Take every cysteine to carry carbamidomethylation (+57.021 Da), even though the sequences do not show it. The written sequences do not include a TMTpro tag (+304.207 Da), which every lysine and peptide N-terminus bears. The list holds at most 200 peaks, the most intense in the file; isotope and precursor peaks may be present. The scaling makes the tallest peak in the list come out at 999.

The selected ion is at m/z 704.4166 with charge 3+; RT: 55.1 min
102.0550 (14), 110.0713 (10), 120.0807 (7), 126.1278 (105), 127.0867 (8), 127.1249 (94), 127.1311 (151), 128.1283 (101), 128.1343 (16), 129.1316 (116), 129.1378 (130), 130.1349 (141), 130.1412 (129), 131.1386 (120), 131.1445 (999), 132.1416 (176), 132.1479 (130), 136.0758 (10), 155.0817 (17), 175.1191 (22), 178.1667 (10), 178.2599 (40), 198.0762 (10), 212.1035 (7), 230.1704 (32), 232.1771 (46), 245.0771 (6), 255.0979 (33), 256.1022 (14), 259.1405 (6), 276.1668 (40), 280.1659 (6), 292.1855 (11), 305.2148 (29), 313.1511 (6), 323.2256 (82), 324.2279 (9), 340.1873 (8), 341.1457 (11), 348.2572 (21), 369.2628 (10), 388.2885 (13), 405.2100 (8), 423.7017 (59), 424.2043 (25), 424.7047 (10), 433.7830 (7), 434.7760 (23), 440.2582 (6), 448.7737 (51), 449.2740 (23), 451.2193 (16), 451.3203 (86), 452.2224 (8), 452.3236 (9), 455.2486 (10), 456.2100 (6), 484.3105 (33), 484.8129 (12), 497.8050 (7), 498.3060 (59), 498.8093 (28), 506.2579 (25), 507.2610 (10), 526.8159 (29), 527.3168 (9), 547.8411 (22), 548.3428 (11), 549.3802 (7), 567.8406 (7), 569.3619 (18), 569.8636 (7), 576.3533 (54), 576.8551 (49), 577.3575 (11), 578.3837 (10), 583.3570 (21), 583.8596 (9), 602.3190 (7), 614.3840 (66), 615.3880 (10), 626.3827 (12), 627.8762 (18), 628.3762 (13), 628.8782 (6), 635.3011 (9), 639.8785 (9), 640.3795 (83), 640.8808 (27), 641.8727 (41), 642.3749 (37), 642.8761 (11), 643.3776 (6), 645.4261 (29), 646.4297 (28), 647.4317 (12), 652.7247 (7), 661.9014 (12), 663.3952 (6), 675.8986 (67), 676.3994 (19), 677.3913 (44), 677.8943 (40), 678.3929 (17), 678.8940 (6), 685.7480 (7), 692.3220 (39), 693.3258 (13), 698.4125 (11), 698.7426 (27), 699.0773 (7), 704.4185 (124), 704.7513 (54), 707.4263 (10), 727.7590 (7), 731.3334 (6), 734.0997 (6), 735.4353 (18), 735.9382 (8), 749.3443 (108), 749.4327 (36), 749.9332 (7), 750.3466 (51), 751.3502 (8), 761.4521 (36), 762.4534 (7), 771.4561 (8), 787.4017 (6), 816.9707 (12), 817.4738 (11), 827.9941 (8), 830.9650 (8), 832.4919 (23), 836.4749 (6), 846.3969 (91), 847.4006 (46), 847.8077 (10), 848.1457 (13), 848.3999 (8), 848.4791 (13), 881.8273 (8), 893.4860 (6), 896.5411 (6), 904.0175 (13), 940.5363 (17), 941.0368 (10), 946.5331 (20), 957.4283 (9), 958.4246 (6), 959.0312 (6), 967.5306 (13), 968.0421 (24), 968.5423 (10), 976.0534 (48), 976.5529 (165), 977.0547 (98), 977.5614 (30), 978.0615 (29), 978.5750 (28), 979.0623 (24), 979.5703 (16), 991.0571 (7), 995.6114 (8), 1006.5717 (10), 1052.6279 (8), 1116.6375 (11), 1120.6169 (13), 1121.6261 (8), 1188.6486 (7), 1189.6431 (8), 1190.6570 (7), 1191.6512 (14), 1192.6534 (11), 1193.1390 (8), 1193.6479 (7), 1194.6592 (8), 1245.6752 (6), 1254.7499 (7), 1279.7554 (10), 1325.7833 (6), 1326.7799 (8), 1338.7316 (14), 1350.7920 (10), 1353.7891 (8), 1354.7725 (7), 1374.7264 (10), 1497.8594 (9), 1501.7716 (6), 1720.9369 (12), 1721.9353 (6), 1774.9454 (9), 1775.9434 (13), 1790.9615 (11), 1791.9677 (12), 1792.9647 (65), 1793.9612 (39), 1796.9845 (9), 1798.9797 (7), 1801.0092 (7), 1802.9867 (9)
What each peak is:
131.1445: reporter ion
132.1416: reporter ion
127.1311: reporter ion
130.1349: reporter ion
129.1378: reporter ion
132.1479: reporter ion
130.1412: reporter ion
704.4185: prec+++
131.1386: reporter ion
129.1316: reporter ion
126.1278: reporter ion
128.1283: reporter ion
127.1249: reporter ion
451.3203: y1+
640.3795: b6++
675.8986: b7++
614.3840: y2+
498.3060: b3++
704.7513: prec+++ isotope
761.4521: y3+
749.4327: b8++
526.8159: b4++
305.2148: cleaved tag
498.8093: b3++ isotope
640.8808: b6++ isotope
698.7426: prec-NH3+++
832.4919: y4+
583.3570: b5++
946.5331: y5+
676.3994: b7++ isotope
128.1343: reporter ion
102.0550: imm E
1116.6375: y7+
698.4125: prec-H2O+++
369.2628: b1++
1279.7554: b6+
615.3880: y2+ isotope
1350.7920: b7+
1374.7264: y9+
136.0758: imm Y
1497.8594: b8+
452.3236: y1+ isotope
583.8596: b5++ isotope
527.3168: b4++ isotope
995.6114: b3+
830.9650: b9++
1052.6279: b4+
120.0807: imm F
699.0773: prec-NH3+++ isotope
762.4534: y3+ isotope
749.9332: b8++ isotope
433.7830: b2++
1245.6752: y8+
Plausible peptides:
- KEEGLNAFYK - 99%
PTMs: only the fixed ones
Molecular formula: C79[13C]21H158N16[15N]6O26
Matched intensity: 55%
Backbone bonds with an ion: 9 of 9
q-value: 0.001
Source protein: Solute carrier family 25 member 3 (Slc25a3, Q8VEM8)
Residues: 204-213
Cleavage: one end was not made by the enzyme
Order not fixed by the main ion series: none

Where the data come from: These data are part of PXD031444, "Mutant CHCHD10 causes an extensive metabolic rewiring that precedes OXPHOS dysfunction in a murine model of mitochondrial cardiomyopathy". The material is from Mus musculus. Sample details: material: heart. The protein sample was treated with trypsin for digestion. How were the spectra acquired? On Orbitrap Fusion Lumos, using HCD.